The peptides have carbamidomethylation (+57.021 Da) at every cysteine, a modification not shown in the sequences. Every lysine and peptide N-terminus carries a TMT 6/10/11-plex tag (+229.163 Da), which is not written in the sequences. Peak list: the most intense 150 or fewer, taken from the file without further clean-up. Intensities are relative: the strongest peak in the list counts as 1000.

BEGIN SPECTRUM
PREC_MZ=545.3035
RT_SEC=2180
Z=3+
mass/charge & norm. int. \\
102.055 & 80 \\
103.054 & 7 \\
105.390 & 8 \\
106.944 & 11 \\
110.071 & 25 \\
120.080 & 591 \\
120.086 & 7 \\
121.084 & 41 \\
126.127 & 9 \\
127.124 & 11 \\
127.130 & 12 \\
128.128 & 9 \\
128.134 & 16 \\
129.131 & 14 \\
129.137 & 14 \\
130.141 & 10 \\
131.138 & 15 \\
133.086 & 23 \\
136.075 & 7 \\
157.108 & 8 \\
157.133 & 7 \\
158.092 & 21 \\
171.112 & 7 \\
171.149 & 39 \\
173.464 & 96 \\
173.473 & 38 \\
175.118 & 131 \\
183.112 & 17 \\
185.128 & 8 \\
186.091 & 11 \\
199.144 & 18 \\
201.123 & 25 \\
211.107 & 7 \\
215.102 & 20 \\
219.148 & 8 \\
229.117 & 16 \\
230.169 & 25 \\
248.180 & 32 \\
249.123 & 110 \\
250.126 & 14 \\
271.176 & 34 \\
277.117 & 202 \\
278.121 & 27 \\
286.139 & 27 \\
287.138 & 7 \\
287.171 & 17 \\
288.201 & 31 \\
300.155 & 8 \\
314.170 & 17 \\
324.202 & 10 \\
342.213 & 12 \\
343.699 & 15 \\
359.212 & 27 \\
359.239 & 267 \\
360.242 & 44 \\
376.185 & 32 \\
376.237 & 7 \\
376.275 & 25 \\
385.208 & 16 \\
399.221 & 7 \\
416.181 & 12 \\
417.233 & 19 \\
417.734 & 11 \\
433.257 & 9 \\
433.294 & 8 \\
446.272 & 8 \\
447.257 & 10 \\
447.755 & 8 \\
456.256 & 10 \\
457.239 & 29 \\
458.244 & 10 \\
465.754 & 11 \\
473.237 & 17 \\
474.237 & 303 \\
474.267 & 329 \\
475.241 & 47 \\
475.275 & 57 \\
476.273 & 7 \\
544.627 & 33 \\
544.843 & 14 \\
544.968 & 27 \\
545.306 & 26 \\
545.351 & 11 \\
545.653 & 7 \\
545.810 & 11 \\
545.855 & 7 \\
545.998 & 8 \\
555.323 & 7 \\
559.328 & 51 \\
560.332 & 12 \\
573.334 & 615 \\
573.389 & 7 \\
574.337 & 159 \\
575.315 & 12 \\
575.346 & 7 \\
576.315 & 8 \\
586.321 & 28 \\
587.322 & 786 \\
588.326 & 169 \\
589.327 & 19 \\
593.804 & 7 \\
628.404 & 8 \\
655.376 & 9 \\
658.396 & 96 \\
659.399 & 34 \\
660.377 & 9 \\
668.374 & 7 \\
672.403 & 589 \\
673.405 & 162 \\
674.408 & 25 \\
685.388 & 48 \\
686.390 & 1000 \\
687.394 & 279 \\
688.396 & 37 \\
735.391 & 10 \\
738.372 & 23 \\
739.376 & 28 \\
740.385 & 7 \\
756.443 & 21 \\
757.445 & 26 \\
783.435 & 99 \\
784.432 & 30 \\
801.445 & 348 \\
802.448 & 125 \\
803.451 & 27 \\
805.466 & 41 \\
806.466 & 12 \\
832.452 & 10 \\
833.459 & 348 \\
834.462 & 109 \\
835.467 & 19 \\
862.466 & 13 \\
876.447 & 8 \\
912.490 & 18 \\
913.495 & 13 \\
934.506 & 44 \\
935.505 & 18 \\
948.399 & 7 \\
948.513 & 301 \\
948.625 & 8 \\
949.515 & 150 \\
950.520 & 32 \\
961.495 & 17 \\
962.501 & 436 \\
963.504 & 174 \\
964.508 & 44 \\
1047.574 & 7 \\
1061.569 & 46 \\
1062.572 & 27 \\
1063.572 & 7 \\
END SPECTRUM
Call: EDLVFEVVDALR
ID confidence: 0.99
Mods: only the fixed ones
Monoisotopic mass: 1632.8926 Da
Mass error: -2.4 ppm
Matched intensity: 90%
Backbone bonds with an ion: 11 of 11
Source protein: Tyrosine-protein phosphatase-like protein (CTHT_0016240, G0S275)
Residues whose order the peaks leave open: none
Fragment matches: 102.055 imm. E; 120.080 imm. F; 121.084 imm. F M+1; 126.127 tag reporter; 127.124 tag reporter; 127.130 tag reporter; 128.128 tag reporter; 128.134 tag reporter; 129.131 tag reporter; 129.137 tag reporter; 130.141 tag reporter; 131.138 tag reporter; 157.108 y1-H2O; 157.133 int(AL-CO); 158.092 y1-NH3; 171.149 int(VV-CO); 175.118 y1; 185.128 int(AL); 199.144 int(VV); 201.123 int(DL-CO); 215.102 int(VD); 229.117 int(DL); 230.169 tag ion; 249.123 int(FE-CO); 250.126 int(FE-CO) M+1; 271.176 y2-NH3; 277.117 int(FE); 278.121 int(FE) M+1; 286.139 int(VDA); 287.171 y5++; 288.201 y2; 300.155 int(DAL); 314.170 int(VVD); 342.213 y3-NH3; 359.212 b1; 359.239 y3; 360.242 y3 M+1; 376.185 int(VFE); 385.208 int(VVDA); 399.221 int(VDAL); 456.256 y4-H2O; 457.239 y4-NH3; 458.244 y4-NH3 M+1; 465.754 y8-H2O++; 474.237 b2; 474.267 y4; 475.241 b2 M+1; 545.306 p+++; 555.323 y5-H2O; 559.328 a3; 560.332 a3 M+1; 573.334 y5; 574.337 y5 M+1; 575.346 y5 M+2; 587.322 b3; 588.326 b3 M+1; 589.327 b3 M+2; 655.376 y6-NH3; 658.396 a4; 659.399 a4 M+1; 668.374 b4-H2O; 672.403 y6; 673.405 y6 M+1; 674.408 y6 M+2; 686.390 b4; 687.394 b4 M+1; 688.396 b4 M+2; 783.435 y7-H2O; 784.432 y7-H2O M+1; 801.445 y7; 802.448 y7 M+1; 803.451 y7 M+2; 805.466 a5; 806.466 a5 M+1; 833.459 b5; 834.462 b5 M+1; 835.467 b5 M+2; 934.506 a6; 935.505 a6 M+1; 948.513 y8; 949.515 y8 M+1; 950.520 y8 M+2; 962.501 b6; 963.504 b6 M+1; 964.508 b6 M+2; 1047.574 y9; 1061.569 b7; 1062.572 b7 M+1; 1063.572 b7 M+2

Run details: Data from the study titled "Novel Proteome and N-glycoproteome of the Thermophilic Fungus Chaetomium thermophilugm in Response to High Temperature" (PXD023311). Sampled organism(s): Thermochaetoides thermophila. Experimental condition: strain: CGMCC 3.17990; material: mycelium; medium: CCM medium; time: 3 days growth; temperature: 30, 50 and 55 °C mixed in one TMT set; fraction: 13. The proteins were cleaved with trypsin. Setup: Q Exactive Plus, HCD.